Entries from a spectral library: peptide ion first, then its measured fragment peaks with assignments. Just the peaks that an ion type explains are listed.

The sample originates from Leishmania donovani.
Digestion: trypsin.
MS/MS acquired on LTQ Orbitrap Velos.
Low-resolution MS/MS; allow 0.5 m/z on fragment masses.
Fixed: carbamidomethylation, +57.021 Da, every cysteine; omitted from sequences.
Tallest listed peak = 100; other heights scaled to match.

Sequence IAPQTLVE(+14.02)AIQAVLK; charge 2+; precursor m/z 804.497
{430.4, 16} <y4>
{493.2, 5} <b5-H2O>
{511.3, 15} <b5>
{558.3, 20} <y5>
{596.4, 11} <a6>
{606.3, 32} <b6-H2O>
{624.3, 33} <b6>
{671.5, 29} <y6>
{705.4, 17} <b7-H2O>
{712.4, 66} <y13++>
{723.5, 32} <b7>
{742.4, 38} <y7>
{866.5, 28} <b8>
{885.5, 69} <y8>
{886.7, 8} <y8 isotope>
{937.6, 10} <b9>
{984.5, 100} <y9>
{985.6, 11} <y9 isotope>
{1050.6, 14} <b10>
{1097.7, 18} <y10>
{1198.7, 25} <y11>
{1249.7, 9} <b12>
{1326.8, 8} <y12>
{1348.7, 15} <b13>
{1461.8, 10} <b14>
Confidence: strong

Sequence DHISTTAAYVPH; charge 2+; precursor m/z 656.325
{225.1, 7} <a2>
{235.1, 75} <y2-H2O or b2-H2O>
{253.1, 100} <y2 or b2>
{348.2, 8} <b3-H2O>
{352.2, 11} <y3>
{366.2, 16} <b3>
{399.4, 10} <b8++>
{453.0, 12} <b4>
{515.3, 16} <y4>
{536.2, 7} <b5-H2O>
{554.3, 4} <b5>
{586.4, 12} <y5>
{708.3, 8} <b7-H2O>
{758.3, 11} <y7>
{779.4, 4} <b8-H2O>
{797.4, 35} <b8>
{942.5, 14} <b9-H2O>
{946.5, 59} <y9>
{960.4, 37} <b9>
{961.4, 5} <b9 isotope>
{1041.5, 25} <y10-H2O or b10-H2O>
{1059.5, 74} <y10>
{1060.6, 15} <y10 isotope>
{1138.5, 3} <b11-H2O>
Confidence: very strong

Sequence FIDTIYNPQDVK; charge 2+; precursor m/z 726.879
{233.1, 13} <a2>
{261.1, 7} <b2>
{361.3, 6} <y3>
{376.2, 7} <b3>
{459.2, 7} <b4-H2O>
{477.3, 21} <b4>
{489.3, 5} <y4>
{562.4, 6} <a5>
{572.3, 18} <b5-H2O>
{586.3, 24} <y5>
{587.3, 3} <y5 isotope>
{590.3, 9} <b5>
{682.4, 8} <y6-H2O>
{700.5, 18} <y6>
{735.4, 4} <b6-H2O>
{863.5, 100} <y7>
{964.5, 16} <b8>
{976.5, 10} <y8>
{1092.5, 8} <b9>
{1190.6, 8} <b10-NH3>
{1192.6, 17} <y10>
{1193.7, 4} <y10 isotope>
Confidence: very strong

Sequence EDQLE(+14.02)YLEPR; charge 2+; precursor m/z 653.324
{272.1, 85} <y2>
{355.1, 38} <b3-H2O>
{373.1, 14} <b3>
{383.1, 6} <y3-H2O>
{401.2, 76} <y3>
{467.3, 7} <y7++>
{468.2, 33} <b4-H2O>
{514.3, 55} <y4>
{611.3, 36} <b5-H2O>
{677.3, 100} <y5>
{678.3, 10} <y5 isotope>
{774.3, 25} <b6-H2O>
{792.4, 10} <b6>
{820.3, 49} <y6>
{821.4, 7} <y6 isotope>
{887.5, 11} <b7-H2O>
{905.5, 36} <b7>
{933.4, 26} <y7>
{1016.4, 7} <b8-H2O>
{1034.5, 33} <b8>
Confidence: strong